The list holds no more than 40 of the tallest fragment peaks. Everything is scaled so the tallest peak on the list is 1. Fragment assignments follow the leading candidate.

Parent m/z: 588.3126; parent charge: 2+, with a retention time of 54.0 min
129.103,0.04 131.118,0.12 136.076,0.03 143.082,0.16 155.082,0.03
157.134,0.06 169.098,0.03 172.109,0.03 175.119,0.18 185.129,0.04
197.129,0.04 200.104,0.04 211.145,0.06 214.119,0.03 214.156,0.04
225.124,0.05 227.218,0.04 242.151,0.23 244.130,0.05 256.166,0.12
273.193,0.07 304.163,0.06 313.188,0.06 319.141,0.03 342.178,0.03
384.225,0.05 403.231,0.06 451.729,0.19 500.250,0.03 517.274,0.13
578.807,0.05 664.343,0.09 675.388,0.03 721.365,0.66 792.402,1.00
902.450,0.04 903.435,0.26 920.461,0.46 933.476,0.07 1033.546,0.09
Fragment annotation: {"175.119": "y1", "304.163": "y2", "403.231": "y3", "517.274": "y4", "664.343": "y5", "721.365": "y6", "792.402": "y7", "920.461": "y8", "1033.546": "y9", "143.082": "b2", "256.166": "b3", "384.225": "b4", "500.250": "y4-NH3", "902.450": "y8-H2O", "903.435": "y8-NH3", "451.729": "y8-H2O^2", "157.134": "internal AL-CO", "172.109": "internal QA-CO", "185.129": "internal AL", "200.104": "internal QA", "214.119": "internal NV", "214.156": "internal LQ-CO", "242.151": "internal LQ", "313.188": "internal ALQ", "319.141": "internal GFN"}
Likeliest peptide: AALQAGFNVER
Assignment confidence: very strong, 99%
Alternative assignments: none in contention
Precursor error: +1.0 ppm | Protein match: Vitellogenin 2 (vtg2, Q1MTC4) | Protein positions: 1282-1292 | Taxon: Danio rerio | Cleavage: one end was not made by the enzyme

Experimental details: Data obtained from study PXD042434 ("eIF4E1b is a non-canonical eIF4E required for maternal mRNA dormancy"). The analysed material came from Danio rerio. The study asks how the germline-specific cap-binding protein eIF4E1b stores and represses maternal mRNAs in zebrafish. Interaction partners were identified by anti-GFP immunoprecipitation with mass spectrometry from oocytes and embryos expressing GFP-tagged eIF4E1b or eIF4E1c, with wild-type lysates as bead controls. TMT proteomics of embryo stages and proteomics of mutant gonads were also performed. The peptides come from proteins digested with trypsin. The experiment used HCD for fragmentation.